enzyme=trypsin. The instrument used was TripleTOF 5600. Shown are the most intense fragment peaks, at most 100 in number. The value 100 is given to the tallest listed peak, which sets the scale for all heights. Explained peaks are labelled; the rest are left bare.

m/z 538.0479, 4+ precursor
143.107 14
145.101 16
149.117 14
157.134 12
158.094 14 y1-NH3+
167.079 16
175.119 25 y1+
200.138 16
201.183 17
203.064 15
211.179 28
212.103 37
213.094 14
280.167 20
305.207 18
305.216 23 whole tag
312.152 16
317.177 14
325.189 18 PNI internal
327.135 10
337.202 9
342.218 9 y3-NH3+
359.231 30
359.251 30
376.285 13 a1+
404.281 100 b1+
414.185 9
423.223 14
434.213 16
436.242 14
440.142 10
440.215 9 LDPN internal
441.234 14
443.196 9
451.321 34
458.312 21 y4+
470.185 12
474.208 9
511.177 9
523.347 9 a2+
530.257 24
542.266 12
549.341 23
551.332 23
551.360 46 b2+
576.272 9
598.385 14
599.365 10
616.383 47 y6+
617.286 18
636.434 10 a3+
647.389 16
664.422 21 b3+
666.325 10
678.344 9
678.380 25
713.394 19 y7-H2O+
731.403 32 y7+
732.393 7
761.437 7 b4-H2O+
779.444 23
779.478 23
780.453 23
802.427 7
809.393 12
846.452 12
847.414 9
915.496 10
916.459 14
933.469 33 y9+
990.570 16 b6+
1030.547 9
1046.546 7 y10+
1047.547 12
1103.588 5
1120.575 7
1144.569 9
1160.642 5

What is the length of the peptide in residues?
The peptide has 17 residues.

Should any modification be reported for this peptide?
Yes (an iTRAQ 8-plex tag on the N-terminus).

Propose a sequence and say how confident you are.
(+304.21)-VFLDPNILSDDGTVALR
Reliability: near certain, 99%